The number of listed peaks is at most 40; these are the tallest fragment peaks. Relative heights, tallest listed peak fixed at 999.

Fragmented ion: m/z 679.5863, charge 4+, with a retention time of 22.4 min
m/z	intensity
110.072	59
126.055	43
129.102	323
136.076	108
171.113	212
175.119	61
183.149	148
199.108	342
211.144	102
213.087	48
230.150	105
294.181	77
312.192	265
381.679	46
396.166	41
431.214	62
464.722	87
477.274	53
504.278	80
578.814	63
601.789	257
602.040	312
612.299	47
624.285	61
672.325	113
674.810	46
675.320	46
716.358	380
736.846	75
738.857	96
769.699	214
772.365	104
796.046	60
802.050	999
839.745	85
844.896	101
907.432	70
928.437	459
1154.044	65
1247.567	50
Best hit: TPLPPTSAHGNVAEGETKPDPDVTER
Estimated confidence: 0.90
Modifications: none
Formula: C115H183N33O43
Calculated monoisotopic mass: 2714.3148 Da
Explained intensity: 79%
Protein match: Hemopexin (HPX, P02790)
Organism: Homo sapiens
Annotated peaks: 802.05 = y(23)³⁺ | 928.44 = y(8) | 716.36 = y(6) | 199.11 = b(2) | 602.04 = y(23)⁴⁺ iso1 | 312.19 = b(3) | 601.79 = y(23)⁴⁺ | 769.70 = y(22)³⁺ | 171.11 = a(2) | 183.15 = int. PL-CO | 672.33 = y(12)²⁺ | 230.15 = int. TK | 772.37 = y(14)²⁺ | 211.14 = int. PL | 464.72 = y(8)²⁺ | 839.75 = y(24)³⁺ | 504.28 = y(4) | 294.18 = b(3)-H2O | 736.85 = y(13)²⁺ | 907.43 = y(17)²⁺ | 1154.04 = y(22)²⁺ | 175.12 = y(1) | 110.07 = Imm-H | 213.09 = int. PD

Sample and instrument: The biological material was derived from Homo sapiens. Conditions of this sample: material: blood plasma; clinical group: obesity; extract: undepleted plasma digest. Fragmented using HCD.